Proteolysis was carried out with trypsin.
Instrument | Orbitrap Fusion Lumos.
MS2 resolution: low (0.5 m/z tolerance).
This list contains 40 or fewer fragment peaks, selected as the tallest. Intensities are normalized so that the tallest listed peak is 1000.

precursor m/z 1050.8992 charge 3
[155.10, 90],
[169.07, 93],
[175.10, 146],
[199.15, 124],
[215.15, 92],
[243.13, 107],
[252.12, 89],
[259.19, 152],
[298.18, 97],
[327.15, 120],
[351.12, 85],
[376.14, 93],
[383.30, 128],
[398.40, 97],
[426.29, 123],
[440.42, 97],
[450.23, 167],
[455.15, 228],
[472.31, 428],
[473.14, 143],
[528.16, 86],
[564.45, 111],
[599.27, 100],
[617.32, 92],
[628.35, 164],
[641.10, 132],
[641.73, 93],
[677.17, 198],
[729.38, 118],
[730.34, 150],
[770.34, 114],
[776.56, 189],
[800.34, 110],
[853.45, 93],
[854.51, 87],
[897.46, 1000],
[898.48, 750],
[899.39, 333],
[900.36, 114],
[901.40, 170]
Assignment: LREEIEELNATIISC[Carbamidomethyl]QQLLPATGVPVTR 70%; else LREEIEELNATILSC[Carbamidomethyl]QQLLPATGVPVTR 20%
Matched peaks for the leading candidate: 175.10 = y1 | 472.31 = y4 | 628.35 = y6 | 729.38 = y7 | 800.34 = y8 | 897.46 = y9 | 528.16 = b4 | 450.23 = b7++ | 599.27 = b10++ | 252.12 = b2-H2O | 770.34 = b6 or y14++ | 473.14 = y4 iso1